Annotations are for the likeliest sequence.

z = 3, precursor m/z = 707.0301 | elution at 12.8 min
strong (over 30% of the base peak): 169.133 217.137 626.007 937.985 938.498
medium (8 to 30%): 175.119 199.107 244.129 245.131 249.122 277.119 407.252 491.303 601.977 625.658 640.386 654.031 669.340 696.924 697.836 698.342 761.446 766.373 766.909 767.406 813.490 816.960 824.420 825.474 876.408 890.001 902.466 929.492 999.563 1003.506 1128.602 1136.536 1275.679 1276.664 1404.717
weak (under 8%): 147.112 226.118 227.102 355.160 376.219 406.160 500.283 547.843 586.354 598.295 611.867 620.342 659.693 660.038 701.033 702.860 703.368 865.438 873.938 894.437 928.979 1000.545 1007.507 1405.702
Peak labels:
  147.112 y(1)
  376.219 y(4)
  586.354 y(6)
  813.490 y(8)
  407.252 y(8)^2+
  999.563 y(10)
  500.283 y(10)^2+
  1128.602 y(11)
  1275.679 y(12)
  1404.717 y(13)
  702.860 y(13)^2+
  766.909 y(14)^2+
  824.420 y(15)^2+
  902.466 y(17)^2+
  601.977 y(17)^3+
  937.985 y(18)^2+
  625.658 y(18)^3+
  1003.506 y(19)^2+
  669.340 y(19)^3+
  245.131 b(2)
  865.438 y(16)-NH3^2+
  928.979 y(18)-H2O^2+
  217.137 a(2)
  701.033 precursor-H2O^3+
  406.160 internal-EFE
  703.368 y(13)^2+ isotope
  767.406 y(14)^2+ isotope
Call: IMAGVDKEFEGEARPLAGTK
Estimated probability: 99%
PTMs: none
Elemental formula: C92H151N25O30S
Theoretical neutral mass: 2118.0779 Da
Precursor mass error: -4.5 ppm
Matched intensity: 42%
Bonds covered: 13 of 19
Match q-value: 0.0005
Precursor neutral mass: 2118.068 Da
Residues whose order the peaks leave open: G4-V5, G11-E12, A13-R14, P15-L16, A17-T19

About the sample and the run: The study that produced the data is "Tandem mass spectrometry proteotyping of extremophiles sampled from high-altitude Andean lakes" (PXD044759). Sample conditions: organism: unclassified Chromatiaceae bacterium; strain: isolate SS13; material: cells. For digestion, trypsin was used. The instrument was Q Exactive HF.